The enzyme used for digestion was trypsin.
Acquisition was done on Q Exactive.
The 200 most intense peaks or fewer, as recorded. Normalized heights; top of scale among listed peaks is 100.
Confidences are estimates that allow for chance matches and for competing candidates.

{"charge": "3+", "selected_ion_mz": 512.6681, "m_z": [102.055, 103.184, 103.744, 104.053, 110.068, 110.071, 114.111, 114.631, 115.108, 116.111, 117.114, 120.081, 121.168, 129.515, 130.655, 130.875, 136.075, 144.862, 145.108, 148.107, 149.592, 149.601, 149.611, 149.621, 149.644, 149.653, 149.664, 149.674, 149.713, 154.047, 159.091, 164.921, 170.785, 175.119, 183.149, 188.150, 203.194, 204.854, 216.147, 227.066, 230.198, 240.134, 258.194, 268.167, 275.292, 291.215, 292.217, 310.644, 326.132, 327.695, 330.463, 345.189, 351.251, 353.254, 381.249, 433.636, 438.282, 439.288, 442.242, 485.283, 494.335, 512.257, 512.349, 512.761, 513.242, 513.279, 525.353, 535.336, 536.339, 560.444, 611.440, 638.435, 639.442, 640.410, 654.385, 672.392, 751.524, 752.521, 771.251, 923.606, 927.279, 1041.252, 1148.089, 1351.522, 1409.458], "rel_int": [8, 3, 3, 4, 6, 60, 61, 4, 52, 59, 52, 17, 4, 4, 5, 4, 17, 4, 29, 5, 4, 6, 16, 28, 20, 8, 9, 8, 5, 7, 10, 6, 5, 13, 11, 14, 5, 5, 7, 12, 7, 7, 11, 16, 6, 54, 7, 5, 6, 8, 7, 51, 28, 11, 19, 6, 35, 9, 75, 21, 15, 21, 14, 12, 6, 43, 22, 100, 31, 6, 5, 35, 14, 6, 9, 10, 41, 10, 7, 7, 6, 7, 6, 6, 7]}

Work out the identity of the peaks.
m/z 291.215: y1 +K(itraq4)
m/z 438.282: y2 +F
m/z 535.336: y3 +P
m/z 268.167: y3(2+)
m/z 672.392: y4 +H
m/z 258.194: b1 +(itraq4)-L
m/z 525.353: b4 +PLG
m/z 638.435: b5 +L
m/z 751.524: b6 +L
m/z 654.385: y4-H2O
m/z 230.198: a1
m/z 381.249: int(PLGL)
m/z 494.335: int(PLGLL)
m/z 110.071: imm. H
m/z 120.081: imm. F
m/z 145.108: whole tag
m/z 114.111: reporter
m/z 115.108: reporter
m/z 116.111: reporter
m/z 117.114: reporter
m/z 292.217: y1 isotope
m/z 439.288: y2 isotope
m/z 536.339: y3 isotope
m/z 639.442: b5 isotope
m/z 752.521: b6 isotope

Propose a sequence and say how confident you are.
(itraq4)-LPLGLLLHPFK(itraq4)
Assignment confidence: 0.99
Alternatives: nothing close

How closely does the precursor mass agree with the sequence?
A theoretical m/z of 512.6687 puts the error at -1.2 ppm.

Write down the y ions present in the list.
y1, y2, y3 and y4.

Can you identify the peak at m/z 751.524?
It is b6 at m/z 751.524: the first 6 residues (LPLGLL), charge 1+.

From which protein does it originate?
Protein transport protein Sec24A (Sec24a, Q3U2P1), residues 402 to 412.